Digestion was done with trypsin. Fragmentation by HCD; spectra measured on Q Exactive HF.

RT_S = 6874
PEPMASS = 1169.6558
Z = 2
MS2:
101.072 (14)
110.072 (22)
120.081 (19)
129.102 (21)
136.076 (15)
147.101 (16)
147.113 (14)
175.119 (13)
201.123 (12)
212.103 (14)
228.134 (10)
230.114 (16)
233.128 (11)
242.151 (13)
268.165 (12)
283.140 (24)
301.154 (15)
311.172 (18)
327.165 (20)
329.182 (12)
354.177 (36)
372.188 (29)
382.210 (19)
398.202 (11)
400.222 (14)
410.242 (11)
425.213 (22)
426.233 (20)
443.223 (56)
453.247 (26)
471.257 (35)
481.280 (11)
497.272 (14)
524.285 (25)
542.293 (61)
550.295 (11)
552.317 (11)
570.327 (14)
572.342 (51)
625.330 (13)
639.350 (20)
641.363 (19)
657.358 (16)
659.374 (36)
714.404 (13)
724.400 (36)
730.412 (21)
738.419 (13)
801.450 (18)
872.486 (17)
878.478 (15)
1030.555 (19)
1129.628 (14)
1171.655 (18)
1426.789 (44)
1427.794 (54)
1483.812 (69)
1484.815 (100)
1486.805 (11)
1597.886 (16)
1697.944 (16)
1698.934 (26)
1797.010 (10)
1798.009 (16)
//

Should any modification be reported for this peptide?
No, none.

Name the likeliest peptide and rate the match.
AAASAAVVTIGPSIVSAAAASPTQVK (prob. 98%)

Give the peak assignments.
- 101.072: Imm-Q
- 129.102: y1-H2O
- 147.113: y1
- 201.123: internal VT
- 212.103: internal TQ-H2O
- 228.134: internal QV
- 230.114: internal TQ
- 242.151: internal AAV
- 268.165: internal IGP
- 283.140: b4-H2O
- 301.154: b4
- 311.172: internal TQV-H2O
- 327.165: internal PTQ
- 329.182: internal TQV
- 354.177: b5-H2O
- 372.188: b5
- 425.213: b6-H2O
- 426.233: internal PTQV
- 443.223: b6
- 524.285: b7-H2O
- 542.293: b7
- 572.342: y5
- 641.363: b8
- 659.374: y6
- 724.400: b9-H2O
- 730.412: y7
- 801.450: y8
- 872.486: y9
- 1030.555: y11
- 1129.628: y12
- 1426.789: y15
- 1427.794: y15 isotope
- 1483.812: y16
- 1484.815: y16 isotope
- 1697.944: y18
- 1698.934: y18 isotope
- 1797.010: y19
- 1798.009: y19 isotope

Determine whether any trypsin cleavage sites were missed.
The peptide contains none.

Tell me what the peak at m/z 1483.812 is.
The peak at m/z 1483.812 is the ion y16, which here means the last 16 residues (GPSIVSAAAASPTQVK), charge 1+.

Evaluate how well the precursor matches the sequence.
The deviation from the calculated m/z of 1169.6525 is +2.9 ppm.